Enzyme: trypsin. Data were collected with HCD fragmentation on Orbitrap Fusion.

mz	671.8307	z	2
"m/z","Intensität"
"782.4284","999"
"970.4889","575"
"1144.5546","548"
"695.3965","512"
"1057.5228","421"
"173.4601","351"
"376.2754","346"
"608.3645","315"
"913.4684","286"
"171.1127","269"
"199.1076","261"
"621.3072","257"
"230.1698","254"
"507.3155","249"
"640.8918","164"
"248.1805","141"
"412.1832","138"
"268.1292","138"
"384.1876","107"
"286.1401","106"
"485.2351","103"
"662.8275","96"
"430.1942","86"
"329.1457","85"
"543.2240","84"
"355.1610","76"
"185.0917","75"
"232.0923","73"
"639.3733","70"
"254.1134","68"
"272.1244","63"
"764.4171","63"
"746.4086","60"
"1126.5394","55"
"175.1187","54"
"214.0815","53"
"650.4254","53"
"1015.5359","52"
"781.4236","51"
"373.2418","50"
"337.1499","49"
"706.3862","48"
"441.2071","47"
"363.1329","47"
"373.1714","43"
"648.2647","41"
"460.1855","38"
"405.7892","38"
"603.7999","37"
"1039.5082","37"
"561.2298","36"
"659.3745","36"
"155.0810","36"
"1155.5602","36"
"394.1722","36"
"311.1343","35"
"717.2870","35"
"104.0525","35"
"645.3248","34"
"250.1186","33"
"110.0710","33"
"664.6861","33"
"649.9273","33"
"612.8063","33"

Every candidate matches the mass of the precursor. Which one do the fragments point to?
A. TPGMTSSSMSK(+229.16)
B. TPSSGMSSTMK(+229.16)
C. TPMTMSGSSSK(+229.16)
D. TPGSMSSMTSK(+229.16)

Which one? B, TPSSGMSSTMK(+229.16).

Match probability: 99%
Matched peaks:
* 782.43 = y5+
* 970.49 = y7+
* 1144.55 = y9+
* 695.40 = y4+
* 1057.52 = y8+
* 376.28 = y1+
* 608.36 = y3+
* 913.47 = y6+
* 171.11 = a2+
* 199.11 = b2+
* 621.31 = y10++
* 230.17 = intact tag
* 507.32 = y2+
* 412.18 = b5-H2O+
* 268.13 = b3-H2O+
* 286.14 = b3+
* 662.83 = precursor-H2O++
* 430.19 = b5+
* 329.15 = int. PSSG
* 543.22 = b6-H2O+
* 355.16 = b4-H2O+
* 185.09 = int. PS
* 232.09 = int. SSG
* 254.11 = int. PSS-H2O
* 272.12 = int. PSS
* 764.42 = y5-H2O+
* 1126.54 = y9-H2O+
* 214.08 = int. SSG-H2O
* 363.13 = int. SSGM
* 373.17 = b4+
* 648.26 = b7+
* 460.19 = int. PSSGM
* 1039.51 = y8-H2O+
* 561.23 = b6+
* 717.29 = b8-H2O+
* 104.05 = imm(M)